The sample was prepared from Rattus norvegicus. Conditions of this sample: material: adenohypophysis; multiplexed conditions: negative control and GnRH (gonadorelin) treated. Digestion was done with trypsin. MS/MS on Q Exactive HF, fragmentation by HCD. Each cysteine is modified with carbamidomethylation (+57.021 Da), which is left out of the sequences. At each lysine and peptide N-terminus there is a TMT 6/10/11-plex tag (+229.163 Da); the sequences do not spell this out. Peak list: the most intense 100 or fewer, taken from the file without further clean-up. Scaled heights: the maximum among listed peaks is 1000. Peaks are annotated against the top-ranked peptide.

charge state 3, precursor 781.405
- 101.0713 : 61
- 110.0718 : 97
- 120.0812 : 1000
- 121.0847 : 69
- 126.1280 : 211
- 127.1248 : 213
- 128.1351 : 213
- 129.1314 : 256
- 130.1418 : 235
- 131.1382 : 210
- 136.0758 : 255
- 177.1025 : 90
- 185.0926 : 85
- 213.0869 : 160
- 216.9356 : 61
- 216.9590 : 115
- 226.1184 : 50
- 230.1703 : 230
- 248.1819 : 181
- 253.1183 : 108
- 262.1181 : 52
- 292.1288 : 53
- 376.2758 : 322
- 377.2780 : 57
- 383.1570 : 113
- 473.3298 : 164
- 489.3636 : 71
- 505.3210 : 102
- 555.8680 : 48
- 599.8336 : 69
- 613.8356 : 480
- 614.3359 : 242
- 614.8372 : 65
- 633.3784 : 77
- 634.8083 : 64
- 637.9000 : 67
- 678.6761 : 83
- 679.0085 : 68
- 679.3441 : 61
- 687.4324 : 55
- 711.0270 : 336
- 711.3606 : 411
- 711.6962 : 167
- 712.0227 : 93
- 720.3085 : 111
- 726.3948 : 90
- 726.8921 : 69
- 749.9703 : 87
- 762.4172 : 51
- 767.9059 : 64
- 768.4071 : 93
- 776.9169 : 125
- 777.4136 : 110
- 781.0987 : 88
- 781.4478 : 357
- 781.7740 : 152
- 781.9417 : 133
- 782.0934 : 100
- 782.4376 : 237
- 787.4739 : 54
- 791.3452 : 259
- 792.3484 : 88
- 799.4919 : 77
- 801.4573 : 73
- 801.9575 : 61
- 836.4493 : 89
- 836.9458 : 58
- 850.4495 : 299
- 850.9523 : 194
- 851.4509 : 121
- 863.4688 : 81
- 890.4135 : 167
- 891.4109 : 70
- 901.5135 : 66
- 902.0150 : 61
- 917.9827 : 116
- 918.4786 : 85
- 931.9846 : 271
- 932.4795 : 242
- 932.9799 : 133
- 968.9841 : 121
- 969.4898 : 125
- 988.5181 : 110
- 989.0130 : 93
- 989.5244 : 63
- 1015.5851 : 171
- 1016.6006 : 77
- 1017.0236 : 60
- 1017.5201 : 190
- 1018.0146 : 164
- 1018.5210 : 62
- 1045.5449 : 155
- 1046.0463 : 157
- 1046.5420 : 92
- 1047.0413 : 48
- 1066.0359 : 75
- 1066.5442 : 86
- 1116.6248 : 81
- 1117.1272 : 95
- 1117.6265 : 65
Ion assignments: y2+ = 253.1183 | b6++ = 613.8356 | b8++ = 726.3948 | b9++ = 776.9169 | b10++ = 850.4495 | b11++ = 931.9846 | b12++ = 988.5181 | b13++ = 1017.0236 | b14++ = 1045.5449 | y3-H2O+ = 292.1288 | b9-H2O++ = 767.9059 | b9-NH3++ = 768.4071 | int. GGF = 262.1181 | imm(Q) = 101.0713 | imm(F) = 120.0812 | imm(Y) = 136.0758 | whole tag = 230.1703 | reporter = 126.1280 | reporter = 127.1248 | reporter = 128.1351 | reporter = 129.1314 | reporter = 130.1418 | reporter = 131.1382 | imm(F) isotope = 121.0847 | b6++ isotope = 614.3359 | b6++ 2nd isotope = 614.8372 | b8++ isotope = 726.8921 | b9++ isotope = 777.4136 | b10++ isotope = 850.9523 | b10++ 2nd isotope = 851.4509 | b11++ isotope = 932.4795 | b11++ 2nd isotope = 932.9799 | b12++ isotope = 989.0130 | b14++ isotope = 1046.0463 | b14++ 2nd isotope = 1046.5420 | b14++ 3rd isotope = 1047.0413
Assignment: TNYCTKPQTFYLGGFS
Certainty: very strong, 99%
PTMs: only the fixed ones
Calculated mass: 2341.1818 Da
Matched intensity: 47%
Cleavages seen: 8 of 15
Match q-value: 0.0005
Protein: Thyrotropin subunit beta (Tshb, P04652)
Position in protein: 122-137
Species: Rattus norvegicus
Neutral mass: 2341.193 Da
Peptide ends: one end was not made by the enzyme